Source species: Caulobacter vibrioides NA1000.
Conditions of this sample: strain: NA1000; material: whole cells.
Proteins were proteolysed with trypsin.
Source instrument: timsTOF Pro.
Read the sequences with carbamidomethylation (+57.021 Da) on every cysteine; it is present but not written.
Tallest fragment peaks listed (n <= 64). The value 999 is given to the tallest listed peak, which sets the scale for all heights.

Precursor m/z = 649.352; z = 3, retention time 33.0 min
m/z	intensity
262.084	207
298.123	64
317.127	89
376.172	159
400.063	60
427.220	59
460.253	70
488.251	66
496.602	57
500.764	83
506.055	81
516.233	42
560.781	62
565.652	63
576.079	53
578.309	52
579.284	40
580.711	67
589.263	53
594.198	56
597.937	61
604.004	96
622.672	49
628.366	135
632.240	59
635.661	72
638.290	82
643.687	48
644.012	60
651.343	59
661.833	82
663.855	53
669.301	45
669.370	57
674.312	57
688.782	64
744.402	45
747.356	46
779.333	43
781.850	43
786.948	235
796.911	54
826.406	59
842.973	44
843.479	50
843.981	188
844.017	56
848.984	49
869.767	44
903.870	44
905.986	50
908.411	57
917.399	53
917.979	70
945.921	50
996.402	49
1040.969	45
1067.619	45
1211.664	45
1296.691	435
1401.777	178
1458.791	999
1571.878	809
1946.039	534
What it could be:
1. M[+15.9949]NLLGAEVRPVSSGTGTLK [90%]
Formula: C82H144N24O28S
Bond coverage: 5 of 18
Protein's organism: Caulobacter vibrioides
Residues the ladder does not order: M1-N2, A6-R9, P10-K19
What each peak is: y14 (1401.78); y15 (1458.79); y16 (1571.88); y17 2+ (842.97); b2 (262.08); b4 (488.25); b9 2+ (500.76); b8-H2O (826.41); a4 (460.25); parent (1946.04); y17 2+ isotope (843.48)